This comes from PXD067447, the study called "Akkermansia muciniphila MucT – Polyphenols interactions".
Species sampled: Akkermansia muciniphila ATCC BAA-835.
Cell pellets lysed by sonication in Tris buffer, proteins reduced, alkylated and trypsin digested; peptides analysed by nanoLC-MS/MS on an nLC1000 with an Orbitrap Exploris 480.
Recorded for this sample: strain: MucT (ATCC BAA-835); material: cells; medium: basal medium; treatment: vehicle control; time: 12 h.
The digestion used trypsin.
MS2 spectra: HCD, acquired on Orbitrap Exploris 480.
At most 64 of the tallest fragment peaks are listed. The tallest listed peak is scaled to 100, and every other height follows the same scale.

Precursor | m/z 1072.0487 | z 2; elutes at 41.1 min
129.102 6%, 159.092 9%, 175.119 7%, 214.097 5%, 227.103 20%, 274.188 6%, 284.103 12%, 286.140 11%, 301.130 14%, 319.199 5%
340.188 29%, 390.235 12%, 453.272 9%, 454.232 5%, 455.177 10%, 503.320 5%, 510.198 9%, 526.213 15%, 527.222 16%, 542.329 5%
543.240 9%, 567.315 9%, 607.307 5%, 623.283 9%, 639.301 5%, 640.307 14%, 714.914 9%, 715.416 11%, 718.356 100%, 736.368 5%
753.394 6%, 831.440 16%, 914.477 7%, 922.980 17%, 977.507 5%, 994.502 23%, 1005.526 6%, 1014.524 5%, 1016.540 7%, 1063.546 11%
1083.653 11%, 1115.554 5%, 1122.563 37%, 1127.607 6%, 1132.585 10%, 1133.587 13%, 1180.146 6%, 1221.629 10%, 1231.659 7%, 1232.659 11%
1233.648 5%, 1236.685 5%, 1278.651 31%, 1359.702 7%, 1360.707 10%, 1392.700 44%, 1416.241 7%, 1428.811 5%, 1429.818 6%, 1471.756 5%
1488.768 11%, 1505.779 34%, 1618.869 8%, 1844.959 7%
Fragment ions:
319.199: y3 +TAK
390.235: y4 +A
503.320: y5 +I
1132.585: y11
1231.659: y12 +V
1359.702: y13 +Q
543.240: b5
129.102: y1-H2O
1115.554: y11-NH3
455.177: b4-NH3
526.213: b5-NH3
639.301: b6-NH3
1063.546: prec-NH3^2
1133.587: y11 13C
1360.707: y13 13C
Assignment: QLDDALQQVQETEAAIATAK [90%]
Modified residues: none
Formula: C90H151N25O35
Calculated monoisotopic mass: 2142.0804 Da
Explained intensity: 17%
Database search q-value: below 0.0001
Protein match: Efflux transporter, RND family, MFP subunit (Amuc_2041, B2UP80)
Neutral mass: 2142.083 Da